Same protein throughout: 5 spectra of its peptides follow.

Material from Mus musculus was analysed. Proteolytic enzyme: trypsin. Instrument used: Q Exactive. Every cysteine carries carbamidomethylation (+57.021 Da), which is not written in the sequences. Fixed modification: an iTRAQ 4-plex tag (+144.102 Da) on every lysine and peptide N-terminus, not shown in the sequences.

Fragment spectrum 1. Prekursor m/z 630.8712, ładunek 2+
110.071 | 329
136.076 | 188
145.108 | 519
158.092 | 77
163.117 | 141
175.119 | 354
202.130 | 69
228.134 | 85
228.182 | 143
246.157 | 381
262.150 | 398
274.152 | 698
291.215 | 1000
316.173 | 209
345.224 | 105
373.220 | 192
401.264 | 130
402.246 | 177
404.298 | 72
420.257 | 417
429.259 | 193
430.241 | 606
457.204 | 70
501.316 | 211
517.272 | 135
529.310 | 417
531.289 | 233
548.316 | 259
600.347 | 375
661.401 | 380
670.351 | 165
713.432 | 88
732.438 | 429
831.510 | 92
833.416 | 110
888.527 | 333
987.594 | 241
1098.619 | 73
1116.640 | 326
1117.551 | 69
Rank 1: EVGVALQEK
Conf.: very high
What each peak is: whole tag (145.11), int GVA (228.13), a1 (246.16), b1 (274.15), y1 (291.22), a2 (345.22), b2 (373.22), a3 (402.25), y2 (420.26), b3 (430.24), a4 (501.32), b4 (529.31), y3-17 (531.29), y3 (548.32), b5 (600.35), y4 (661.40), b6 (713.43), y5 (732.44), y6 (831.51), y7 (888.53), y8 (987.59)

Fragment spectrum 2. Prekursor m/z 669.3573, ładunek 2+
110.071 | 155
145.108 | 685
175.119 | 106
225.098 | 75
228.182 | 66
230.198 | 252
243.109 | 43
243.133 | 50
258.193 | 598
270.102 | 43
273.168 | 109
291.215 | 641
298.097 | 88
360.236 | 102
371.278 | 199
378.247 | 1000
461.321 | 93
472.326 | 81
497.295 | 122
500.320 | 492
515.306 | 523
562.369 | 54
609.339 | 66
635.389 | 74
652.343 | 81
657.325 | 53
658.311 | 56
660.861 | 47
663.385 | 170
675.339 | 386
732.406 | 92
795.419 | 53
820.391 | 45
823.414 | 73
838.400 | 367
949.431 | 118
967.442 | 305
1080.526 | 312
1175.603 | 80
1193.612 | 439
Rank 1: LIEYCHSK
Conf.: very high
What each peak is: imm. H (110.07), whole tag (145.11), int HS (225.10), a1 (230.20), int IE (243.13), b1 (258.19), int CH-28 (270.10), y1 (291.22), int CH (298.10), y2-18 (360.24), b2 (371.28), y2 (378.25), a3 (472.33), y3-18 (497.30), b3 (500.32), y3 (515.31), a4 (635.39), y4-18 (657.33), y4-17 (658.31), b4 (663.39), y4 (675.34), a5 (795.42), y5-18 (820.39), b5 (823.41), y5 (838.40), y6-18 (949.43), y6 (967.44), y7 (1080.53)

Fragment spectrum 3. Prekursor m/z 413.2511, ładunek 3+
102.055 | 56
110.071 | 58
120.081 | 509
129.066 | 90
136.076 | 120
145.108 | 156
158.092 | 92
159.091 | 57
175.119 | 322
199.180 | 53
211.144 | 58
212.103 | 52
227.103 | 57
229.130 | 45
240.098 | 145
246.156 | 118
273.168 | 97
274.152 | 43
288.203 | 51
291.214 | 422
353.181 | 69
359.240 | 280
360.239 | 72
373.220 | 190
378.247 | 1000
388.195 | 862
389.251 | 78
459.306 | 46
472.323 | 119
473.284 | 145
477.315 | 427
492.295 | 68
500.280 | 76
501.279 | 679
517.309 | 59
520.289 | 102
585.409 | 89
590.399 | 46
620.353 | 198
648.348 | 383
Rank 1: QDLFIVSK
Conf.: very high
What each peak is: imm. F (120.08), whole tag (145.11), b1 (273.17), y1 (291.21), y2-18 (360.24), y2 (378.25), b2 (388.20), y3-18 (459.31), a3 (473.28), y3 (477.32), b3 (501.28), y4 (590.40), a4 (620.35), b4 (648.35)

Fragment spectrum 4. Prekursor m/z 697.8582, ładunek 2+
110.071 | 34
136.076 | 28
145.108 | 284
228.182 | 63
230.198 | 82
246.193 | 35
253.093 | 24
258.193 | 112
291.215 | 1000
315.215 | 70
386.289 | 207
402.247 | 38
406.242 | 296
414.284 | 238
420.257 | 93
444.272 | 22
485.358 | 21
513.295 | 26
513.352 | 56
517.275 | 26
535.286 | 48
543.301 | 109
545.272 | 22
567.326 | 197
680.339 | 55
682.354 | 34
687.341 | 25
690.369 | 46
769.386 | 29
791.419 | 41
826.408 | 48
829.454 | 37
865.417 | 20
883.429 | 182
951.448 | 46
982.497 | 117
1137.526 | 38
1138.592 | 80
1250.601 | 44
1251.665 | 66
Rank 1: LWCTFHDK
Conf.: very high
What each peak is: imm. H (110.07), whole tag (145.11), a1 (230.20), int HD (253.09), b1 (258.19), y1 (291.22), y2 (406.24), b2 (444.27), y3 (543.30), b4-18 (687.34), y4 (690.37), y5 (791.42), y6 (951.45), y7 (1137.53)

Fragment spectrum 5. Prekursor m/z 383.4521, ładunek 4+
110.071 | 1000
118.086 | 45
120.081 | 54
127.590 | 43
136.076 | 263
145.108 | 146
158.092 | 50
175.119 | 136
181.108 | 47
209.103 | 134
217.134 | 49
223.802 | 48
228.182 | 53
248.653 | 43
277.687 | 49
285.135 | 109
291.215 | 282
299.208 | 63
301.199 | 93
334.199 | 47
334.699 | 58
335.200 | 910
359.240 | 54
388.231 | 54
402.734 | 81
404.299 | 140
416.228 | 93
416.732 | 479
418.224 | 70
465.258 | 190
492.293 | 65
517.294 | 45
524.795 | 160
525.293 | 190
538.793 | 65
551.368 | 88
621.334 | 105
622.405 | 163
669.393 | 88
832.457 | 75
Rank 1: HKDYPFHAEV
Conf.: very high
What each peak is: imm. H (110.07), y1 (118.09), imm. F (120.08), imm. Y (136.08), whole tag (145.11), int HA-28 (181.11), int HA (209.10), b3^3 (223.80), b2^2 (277.69), int FH (285.14), b3^2 (335.20), int KD (388.23), b4^2 (416.73), b5^2 (465.26), b6^2 (538.79), b3 (669.39), b4 (832.46)

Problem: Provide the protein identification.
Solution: Aldo-keto reductase family 1 member B1 (Akr1b1, P45376).

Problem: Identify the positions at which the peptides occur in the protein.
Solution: EVGVALQEK (54-62), QDLFIVSK (71-78), LWCTFHDK (79-86), LIEYCHSK (196-203), HKDYPFHAEV (307-316).

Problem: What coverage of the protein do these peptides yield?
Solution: Coverage by residue: 43 of 316 (14%).